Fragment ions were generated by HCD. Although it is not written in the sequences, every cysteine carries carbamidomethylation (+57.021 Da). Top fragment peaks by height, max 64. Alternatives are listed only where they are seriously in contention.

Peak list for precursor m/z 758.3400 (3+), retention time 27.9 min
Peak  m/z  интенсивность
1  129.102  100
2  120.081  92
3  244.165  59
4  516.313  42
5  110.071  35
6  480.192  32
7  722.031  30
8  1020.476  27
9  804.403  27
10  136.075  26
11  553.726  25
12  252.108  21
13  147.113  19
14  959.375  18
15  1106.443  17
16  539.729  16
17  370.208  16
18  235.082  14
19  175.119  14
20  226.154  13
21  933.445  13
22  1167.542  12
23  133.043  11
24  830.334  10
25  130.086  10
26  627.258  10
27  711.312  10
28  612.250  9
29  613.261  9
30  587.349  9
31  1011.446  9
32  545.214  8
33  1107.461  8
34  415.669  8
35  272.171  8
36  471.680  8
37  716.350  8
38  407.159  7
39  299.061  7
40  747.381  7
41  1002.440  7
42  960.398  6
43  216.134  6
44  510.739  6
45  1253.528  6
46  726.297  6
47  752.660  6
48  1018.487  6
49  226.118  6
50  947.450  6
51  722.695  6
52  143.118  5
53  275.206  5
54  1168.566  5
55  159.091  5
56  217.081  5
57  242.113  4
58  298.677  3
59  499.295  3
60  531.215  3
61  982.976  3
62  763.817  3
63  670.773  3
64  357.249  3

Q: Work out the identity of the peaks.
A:
ion	m/z
y1	147.113
y2	275.206
y5	516.313
y6	587.349
y7	747.381
y8	804.403
y9	933.445
y10	1020.476
y10^2+	510.739
y11	1167.542
y17^2+	1011.446
b2	252.108
b6	830.334
b6^2+	415.669
b7	959.375
b7^2+	480.192
b8	1106.443
b8^2+	553.726
b9^2+	627.258
b10^2+	670.773
y1-H2O	129.102
y1-NH3	130.086
y17-H2O^2+	1002.440
b2-NH3	235.082
b6-NH3^2+	407.159
b7-NH3^2+	471.680
b8-NH3^2+	545.214
b11-H2O^2+	726.297
precursor-NH3^3+	752.660
internal SK	216.134
internal SE	217.081
internal APG	226.118
internal PGS	242.113
internal PGSK	370.208
imm H	110.071
imm F	120.081
imm C(cam)	133.043

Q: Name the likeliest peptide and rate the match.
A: NHCRFDEFFSEGCAPGSKK
Confidence in the match: good, 90%
Other contenders: n/a

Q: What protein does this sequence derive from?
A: Serotransferrin (TF, P02787), residues 491 to 509.

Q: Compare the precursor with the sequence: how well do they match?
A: From the calculated m/z, 758.3336, an error of +8.4 ppm follows.

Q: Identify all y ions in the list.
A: y1, y2, y5, y6, y7, y8, y9, y10, y11 and y17.